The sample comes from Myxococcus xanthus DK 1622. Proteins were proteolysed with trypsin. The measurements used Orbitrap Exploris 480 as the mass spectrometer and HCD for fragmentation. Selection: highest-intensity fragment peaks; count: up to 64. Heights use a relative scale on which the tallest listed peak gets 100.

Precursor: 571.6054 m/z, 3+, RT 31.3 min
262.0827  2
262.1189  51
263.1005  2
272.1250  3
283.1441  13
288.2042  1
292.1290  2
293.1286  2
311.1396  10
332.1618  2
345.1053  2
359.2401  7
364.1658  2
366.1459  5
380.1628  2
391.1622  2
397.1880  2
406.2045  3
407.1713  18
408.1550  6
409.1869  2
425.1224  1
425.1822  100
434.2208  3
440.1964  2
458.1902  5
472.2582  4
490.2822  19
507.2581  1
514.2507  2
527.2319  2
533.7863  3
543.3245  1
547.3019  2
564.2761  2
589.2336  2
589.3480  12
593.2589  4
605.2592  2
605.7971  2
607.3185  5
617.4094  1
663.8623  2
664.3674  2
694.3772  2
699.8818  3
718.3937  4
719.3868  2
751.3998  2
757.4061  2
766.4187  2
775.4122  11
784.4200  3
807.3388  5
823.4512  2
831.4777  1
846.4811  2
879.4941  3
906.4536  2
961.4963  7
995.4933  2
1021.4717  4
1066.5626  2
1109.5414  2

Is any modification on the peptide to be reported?
No, none to report.

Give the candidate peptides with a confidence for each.
TTFNEVDMGEVMALR, 99%

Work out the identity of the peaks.
288.2042 is y2; 359.2401 is y3; 490.2822 is y4; 589.3480 is y5; 718.3937 is y6; 775.4122 is y7; 906.4536 is y8; 1021.4717 is y9; 593.2589 is b5; 807.3388 is b7; 757.4061 is y7-H2O; 332.1618 is b3-H2O